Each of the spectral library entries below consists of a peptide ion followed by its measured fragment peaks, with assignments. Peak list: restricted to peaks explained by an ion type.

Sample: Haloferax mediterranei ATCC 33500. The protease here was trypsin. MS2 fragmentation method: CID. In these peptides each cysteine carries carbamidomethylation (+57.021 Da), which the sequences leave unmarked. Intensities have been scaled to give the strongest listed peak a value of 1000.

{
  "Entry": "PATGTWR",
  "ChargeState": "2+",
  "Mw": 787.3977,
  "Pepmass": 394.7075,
  "ions": [[70.064, 1000, "imm(P)"], [141.102, 479, "a2"], [159.091, 87, "imm(W)"], [169.096, 239, "b2"], [175.120, 11, "y1"], [252.138, 56, "b3-18"], [270.146, 123, "b3"], [344.170, 91, "y2-17"], [385.697, 96, "parent-18(2+)"], [462.243, 44, "y3"], [519.259, 33, "y4"], [620.319, 263, "y5"], [673.325, 18, "y6-18"], [691.349, 213, "y6"]]
}
Confidence: 0.95